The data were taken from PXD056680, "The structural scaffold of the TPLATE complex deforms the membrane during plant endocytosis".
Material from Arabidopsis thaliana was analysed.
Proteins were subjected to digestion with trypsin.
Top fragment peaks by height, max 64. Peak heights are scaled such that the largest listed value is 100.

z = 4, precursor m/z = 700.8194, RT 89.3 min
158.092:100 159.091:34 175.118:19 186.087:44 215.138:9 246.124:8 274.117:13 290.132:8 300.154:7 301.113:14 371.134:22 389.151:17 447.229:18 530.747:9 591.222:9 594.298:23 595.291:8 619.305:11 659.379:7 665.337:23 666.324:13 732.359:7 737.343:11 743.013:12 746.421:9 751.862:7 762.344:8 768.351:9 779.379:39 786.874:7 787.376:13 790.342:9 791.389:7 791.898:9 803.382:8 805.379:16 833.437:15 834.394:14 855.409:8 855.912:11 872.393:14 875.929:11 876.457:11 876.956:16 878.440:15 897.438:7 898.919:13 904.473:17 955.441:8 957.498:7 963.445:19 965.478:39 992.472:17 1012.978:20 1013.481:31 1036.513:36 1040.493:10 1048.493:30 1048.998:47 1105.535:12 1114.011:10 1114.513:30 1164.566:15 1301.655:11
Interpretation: [Carbamidomethyl]-GADSWMAVESHAAEHQASVNAFSNAR, medium
Precursor neutral mass: 2799.248 Da
What each peak is:
158.092 100 a2+
159.091 34 imm. W
175.118 19 y1+
186.087 44 b2+
215.138 9 n/a
246.124 8 internal SW-CO
274.117 13 internal SW
290.132 8 n/a
300.154 7 internal AVE
301.113 14 b3+
371.134 22 n/a
389.151 17 n/a
447.229 18 y4+
530.747 9 n/a
591.222 9 n/a
594.298 23 y5+
595.291 8 n/a
619.305 11 n/a
659.379 7 n/a
665.337 23 y6+
666.324 13 n/a
732.359 7 n/a
737.343 11 n/a
743.013 12 y21+++
746.421 9 n/a
751.862 7 n/a
762.344 8 y7-NH3+
768.351 9 n/a
779.379 39 y7+
786.874 7 y15++
787.376 13 y15++ 13C
790.342 9 n/a
791.389 7 n/a
791.898 9 n/a
803.382 8 n/a
805.379 16 n/a
833.437 15 n/a
834.394 14 n/a
855.409 8 y16++
855.912 11 y16++ 13C
872.393 14 y24+++
875.929 11 n/a
876.457 11 n/a
876.956 16 n/a
878.440 15 y8+
897.438 7 n/a
898.919 13 y17++
904.473 17 n/a
955.441 8 n/a
957.498 7 n/a
963.445 19 y18++
965.478 39 y9+
992.472 17 n/a
1012.978 20 y19++
1013.481 31 y19++ 13C
1036.513 36 y10+
1040.493 10 n/a
1048.493 30 y20++
1048.998 47 y20++ 13C
1105.535 12 n/a
1114.011 10 y21++
1114.513 30 n/a
1164.566 15 y11+
1301.655 11 n/a